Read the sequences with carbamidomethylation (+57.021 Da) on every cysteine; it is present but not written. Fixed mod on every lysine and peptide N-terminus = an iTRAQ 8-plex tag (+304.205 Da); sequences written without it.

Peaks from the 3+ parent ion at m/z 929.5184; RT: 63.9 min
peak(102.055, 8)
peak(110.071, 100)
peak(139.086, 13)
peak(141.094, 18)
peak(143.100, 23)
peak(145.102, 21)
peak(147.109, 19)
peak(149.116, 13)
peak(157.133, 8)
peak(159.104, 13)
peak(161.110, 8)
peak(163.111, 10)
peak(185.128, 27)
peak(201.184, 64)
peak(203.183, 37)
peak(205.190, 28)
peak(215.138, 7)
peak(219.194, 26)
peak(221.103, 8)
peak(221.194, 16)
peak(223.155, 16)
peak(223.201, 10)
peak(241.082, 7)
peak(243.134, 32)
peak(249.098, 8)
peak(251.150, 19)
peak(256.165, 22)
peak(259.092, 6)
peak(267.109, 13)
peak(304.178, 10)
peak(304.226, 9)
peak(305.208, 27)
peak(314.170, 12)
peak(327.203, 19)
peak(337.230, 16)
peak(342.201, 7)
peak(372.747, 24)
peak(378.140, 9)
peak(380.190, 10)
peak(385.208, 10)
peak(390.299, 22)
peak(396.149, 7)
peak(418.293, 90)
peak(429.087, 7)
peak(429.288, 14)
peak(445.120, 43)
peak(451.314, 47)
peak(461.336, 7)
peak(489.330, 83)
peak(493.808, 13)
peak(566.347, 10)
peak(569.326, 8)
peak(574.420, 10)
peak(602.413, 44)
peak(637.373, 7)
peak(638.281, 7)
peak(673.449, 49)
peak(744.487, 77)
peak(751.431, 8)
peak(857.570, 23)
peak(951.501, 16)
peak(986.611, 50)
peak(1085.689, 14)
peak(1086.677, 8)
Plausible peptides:
1. IAIAALEVLEEEHLAENADK, almost certain, 99%
Modified residues: only the fixed ones; Molecular formula: C109[13C]14H204N30[15N]2O40; Share of listed intensity explained: 65%; Order taken from the database: L9-L14, A15-N17, A18-D19
Peak identities: immonium E = 102.055 | immonium H = 110.071 | internal-AI-CO = 157.133 | internal-AI = 185.128 | internal-LE-CO = 215.138 | internal-HL-CO = 223.155 | internal-EE-H2O = 241.082 | internal-LE = 243.134 | internal-EH-H2O = 249.098 | internal-HL = 251.150 | internal-AIA = 256.165 | internal-EE = 259.092 | internal-EH = 267.109 | cleaved tag = 305.208 | internal-ALE = 314.170 | internal-AIAA = 327.203 | internal-LEV = 342.201 | internal-EEH-H2O = 378.140 | internal-EHL = 380.190 | internal-AALE = 385.208 | a1 = 390.299 | internal-EEH = 396.149 | b1 = 418.293 | y1 = 451.314 | a2 = 461.336 | b2 = 489.330 | a3 = 574.420 | b3 = 602.413 | y3 = 637.373 | b4 = 673.449 | b5 = 744.487 | b6 = 857.570 | y6 = 951.501 | b7 = 986.611 | b8 = 1085.689 | b8 13C = 1086.677

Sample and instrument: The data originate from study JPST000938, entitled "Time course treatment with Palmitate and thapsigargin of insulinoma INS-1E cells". The material is from Rattus rattus. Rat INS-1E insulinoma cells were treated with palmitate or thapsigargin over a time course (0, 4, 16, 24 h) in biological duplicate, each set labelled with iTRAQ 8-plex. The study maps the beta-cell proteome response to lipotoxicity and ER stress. Conditions of this sample: material: INS-1E insulinoma cells; strain: INS-1E. The peptides come from proteins digested with trypsin. The measurements used LTQ Orbitrap Velos as the mass spectrometer and HCD for fragmentation.